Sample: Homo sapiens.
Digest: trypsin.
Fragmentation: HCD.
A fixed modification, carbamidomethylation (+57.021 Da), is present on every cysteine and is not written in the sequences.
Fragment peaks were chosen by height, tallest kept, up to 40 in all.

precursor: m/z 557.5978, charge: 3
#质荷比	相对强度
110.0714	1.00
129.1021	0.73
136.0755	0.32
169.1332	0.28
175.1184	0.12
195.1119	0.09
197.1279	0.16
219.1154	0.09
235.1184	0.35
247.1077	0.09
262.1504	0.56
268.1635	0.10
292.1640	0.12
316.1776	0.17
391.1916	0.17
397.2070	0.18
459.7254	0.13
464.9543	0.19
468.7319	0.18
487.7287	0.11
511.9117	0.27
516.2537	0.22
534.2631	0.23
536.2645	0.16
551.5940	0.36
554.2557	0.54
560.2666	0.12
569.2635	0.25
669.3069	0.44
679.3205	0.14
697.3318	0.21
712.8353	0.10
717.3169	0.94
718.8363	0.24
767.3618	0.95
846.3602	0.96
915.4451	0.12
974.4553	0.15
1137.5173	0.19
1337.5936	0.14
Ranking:
1. HPVAEYKEYYESR - 99%
PTMs: none; Explained intensity: 86%; Bonds covered: 11 of 12; Species: Homo sapiens; Observed mass: 1669.772 Da; Residues the ladder does not order: A4-E5
Ion assignments: 110.0714 [immonium H]; 136.0755 [immonium Y]; 169.1332 [internal PV-CO]; 175.1184 [y1]; 197.1279 [internal PV]; 235.1184 [b2]; 262.1504 [y2]; 268.1635 [internal PVA]; 292.1640 [internal YK]; 316.1776 [b3-H2O]; 391.1916 [y3]; 397.2070 [internal PVAE]; 468.7319 [b8-H2O++]; 487.7287 [y7++]; 511.9117 [y12+++]; 516.2537 [b5-H2O]; 534.2631 [b5]; 551.5940 [parent-H2O+++]; 554.2557 [y4]; 560.2666 [internal PVAEY]; 569.2635 [y8++]; 669.3069 [y10++]; 679.3205 [b6-H2O]; 697.3318 [b6]; 717.3169 [y5]; 718.8363 [y11++]; 767.3618 [y12++]; 846.3602 [y6]; 974.4553 [y7]; 1137.5173 [y8]; 1337.5936 [y10]